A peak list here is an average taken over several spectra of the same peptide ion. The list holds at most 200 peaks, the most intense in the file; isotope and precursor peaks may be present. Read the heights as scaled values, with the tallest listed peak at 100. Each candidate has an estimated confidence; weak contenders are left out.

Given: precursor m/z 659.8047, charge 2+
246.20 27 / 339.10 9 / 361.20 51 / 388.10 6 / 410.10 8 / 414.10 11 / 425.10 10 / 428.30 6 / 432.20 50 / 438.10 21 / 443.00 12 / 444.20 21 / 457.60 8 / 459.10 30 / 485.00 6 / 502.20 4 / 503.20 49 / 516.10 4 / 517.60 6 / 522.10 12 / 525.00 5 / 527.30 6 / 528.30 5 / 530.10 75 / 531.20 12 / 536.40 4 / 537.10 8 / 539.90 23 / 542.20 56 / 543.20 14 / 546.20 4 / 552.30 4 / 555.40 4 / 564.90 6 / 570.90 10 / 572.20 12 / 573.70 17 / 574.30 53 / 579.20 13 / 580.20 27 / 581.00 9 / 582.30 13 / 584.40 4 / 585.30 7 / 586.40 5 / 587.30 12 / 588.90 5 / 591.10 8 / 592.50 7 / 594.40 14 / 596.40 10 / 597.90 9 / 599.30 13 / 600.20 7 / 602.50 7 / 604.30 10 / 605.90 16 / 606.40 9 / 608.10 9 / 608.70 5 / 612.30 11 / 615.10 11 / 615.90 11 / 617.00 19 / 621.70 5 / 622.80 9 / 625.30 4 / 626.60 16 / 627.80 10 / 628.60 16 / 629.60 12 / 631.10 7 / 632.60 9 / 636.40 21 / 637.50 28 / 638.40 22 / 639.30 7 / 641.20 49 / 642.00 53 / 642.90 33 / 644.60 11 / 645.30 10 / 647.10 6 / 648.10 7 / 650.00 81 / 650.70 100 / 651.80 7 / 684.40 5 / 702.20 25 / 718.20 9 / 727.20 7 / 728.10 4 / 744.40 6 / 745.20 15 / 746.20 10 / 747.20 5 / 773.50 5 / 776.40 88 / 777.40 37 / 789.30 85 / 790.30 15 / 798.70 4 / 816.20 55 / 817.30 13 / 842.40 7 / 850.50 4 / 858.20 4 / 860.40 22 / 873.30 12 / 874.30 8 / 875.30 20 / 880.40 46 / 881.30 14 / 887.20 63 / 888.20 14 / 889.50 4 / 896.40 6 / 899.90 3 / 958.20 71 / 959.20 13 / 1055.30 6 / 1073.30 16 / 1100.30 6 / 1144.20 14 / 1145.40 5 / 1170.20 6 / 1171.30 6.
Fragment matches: 246.20 y2 | 361.20 y3 | 432.20 y4 | 503.20 y5 | 574.30 y6 | 702.20 y7 | 789.30 y8 | 860.40 y9 | 539.90 y11²⁺ | 604.30 y12²⁺ | 388.10 b3 | 459.10 b4 | 530.10 b5 | 617.00 b6 | 745.20 b7 | 816.20 b8 | 887.20 b9 | 958.20 b10 | 1073.30 b11 | 414.10 y4-H2O | 684.40 y7-H2O | 842.40 y9-H2O | 727.20 b7-H2O | 1055.30 b11-H2O | 502.20 a5 | 650.70 parent-H2O²⁺ | 531.20 b5 iso1 | 790.30 y8 iso1 | 817.30 b8 iso1 | 888.20 b9 iso1 | 959.20 b10 iso1
Interpretation: Q[-17.0265]EFAASQAAADAR - near certain
Modified residues: cyclisation to pyroglutamate on Q1; Elemental formula: C55H83N17O21; Theoretical neutral mass: 1317.5949 Da; Matched intensity: 43%; Backbone bonds with an ion: 11 of 12; Source protein: Mitochondrial import inner membrane translocase subunit TIM16 (Magmas-ps1, Q6EIX2); Order taken from the database: A12-R13

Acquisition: Sample species: Rattus norvegicus. These are CID spectra. Fragment tolerance: 0.5 m/z.